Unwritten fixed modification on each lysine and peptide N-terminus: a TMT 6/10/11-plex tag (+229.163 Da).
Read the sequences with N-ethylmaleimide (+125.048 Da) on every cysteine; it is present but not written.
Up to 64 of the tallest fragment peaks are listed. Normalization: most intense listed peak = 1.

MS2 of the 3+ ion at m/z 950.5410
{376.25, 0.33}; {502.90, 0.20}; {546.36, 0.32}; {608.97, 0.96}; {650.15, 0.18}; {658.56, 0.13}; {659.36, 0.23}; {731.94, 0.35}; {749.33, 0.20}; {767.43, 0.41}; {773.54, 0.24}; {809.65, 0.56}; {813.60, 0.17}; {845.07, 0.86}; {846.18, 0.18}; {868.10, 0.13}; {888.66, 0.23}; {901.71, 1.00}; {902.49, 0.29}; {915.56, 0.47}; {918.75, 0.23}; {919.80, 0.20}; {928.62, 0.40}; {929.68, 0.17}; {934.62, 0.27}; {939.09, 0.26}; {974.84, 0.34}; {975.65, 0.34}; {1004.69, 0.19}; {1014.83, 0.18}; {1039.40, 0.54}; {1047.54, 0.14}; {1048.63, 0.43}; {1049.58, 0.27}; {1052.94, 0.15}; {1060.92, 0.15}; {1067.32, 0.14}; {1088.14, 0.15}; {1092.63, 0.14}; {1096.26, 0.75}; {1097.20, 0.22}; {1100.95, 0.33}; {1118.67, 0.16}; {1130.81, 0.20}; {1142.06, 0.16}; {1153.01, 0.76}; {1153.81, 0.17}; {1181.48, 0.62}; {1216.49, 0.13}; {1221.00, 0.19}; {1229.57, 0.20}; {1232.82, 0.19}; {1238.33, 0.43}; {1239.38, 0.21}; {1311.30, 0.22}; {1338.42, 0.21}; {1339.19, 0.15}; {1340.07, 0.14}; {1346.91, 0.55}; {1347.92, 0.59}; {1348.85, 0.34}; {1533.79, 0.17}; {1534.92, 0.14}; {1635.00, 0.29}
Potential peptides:
  YQEVVRPDVSSQAIFQNLGIK	99%
Modified residues: only the fixed ones
Precursor mass error: +5.6 ppm
Explained intensity: 51%
Bonds covered: 15 of 20
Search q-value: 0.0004
Protein's organism: Mus musculus
Assigned peaks:
y1 +K: 376.25
y3 +GI: 546.36
y4 +L: 659.36
y5 +N: 773.54
y7 +FQ: 1048.63
y9 +AI: 1232.82
y18(2+): 1100.95
y20(2+) +QE: 1229.57
b3 +YQE: 650.15
b4 +V: 749.33
b6 +VR: 1004.69
b6(2+): 502.90
b8 +PD: 1216.49
b8(2+): 608.97
b9(2+) +V: 658.56
b12(2+) +SSQ: 809.65
b13(2+) +A: 845.07
b15(2+) +IF: 974.84
b16(2+) +Q: 1039.40
b17(2+) +N: 1096.26
b18(2+) +L: 1153.01
b19(2+) +G: 1181.48
b14(2+) or y6: 901.71
y7 M+1: 1049.58

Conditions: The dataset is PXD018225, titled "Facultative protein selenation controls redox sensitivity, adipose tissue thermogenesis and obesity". Organism of origin: Mus musculus. Protease for the digest: trypsin. Setup: LTQ Orbitrap Velos, CID. Expect fragment mass errors of up to 0.5 m/z.